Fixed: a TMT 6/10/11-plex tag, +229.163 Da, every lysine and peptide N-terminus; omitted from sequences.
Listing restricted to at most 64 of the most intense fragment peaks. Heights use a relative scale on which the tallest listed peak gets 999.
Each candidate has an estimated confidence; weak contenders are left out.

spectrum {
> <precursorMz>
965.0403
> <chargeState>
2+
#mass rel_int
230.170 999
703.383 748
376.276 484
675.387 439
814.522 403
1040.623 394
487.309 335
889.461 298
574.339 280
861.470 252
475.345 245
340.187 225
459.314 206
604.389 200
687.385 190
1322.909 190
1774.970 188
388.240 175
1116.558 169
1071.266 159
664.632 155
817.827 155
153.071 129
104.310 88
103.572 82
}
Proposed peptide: TGVSEWPEPLEVK (near certain, 99%)
Molecular formula: C83[13C]8H143N17[15N]2O26
Mass error: -0.0 ppm
Matched intensity: 79%
Cleavages seen: 9 of 12
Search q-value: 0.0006
Observed mass: 1928.066 Da
Residues whose order the peaks leave open: T1-G2, P7-E8, P9-L10
Interpreted peaks:
| m/z | ion |
|---|---|
| 376.276 | y1 |
| 475.345 | y2 |
| 604.389 | y3 |
| 814.522 | y5 |
| 1040.623 | y7 |
| 388.240 | b2 |
| 487.309 | b3 |
| 574.339 | b4 |
| 703.383 | b5 |
| 889.461 | b6 |
| 459.314 | a3 |
| 675.387 | a5 |
| 861.470 | a6 |
| 340.187 | internal EPL |
| 230.170 | tag ion |

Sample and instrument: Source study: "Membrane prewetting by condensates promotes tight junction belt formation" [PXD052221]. Sampled organism(s): Canis lupus familiaris. The sample: strain: MDCK-II. The digest was prepared with trypsin. Measured on Orbitrap Fusion Lumos.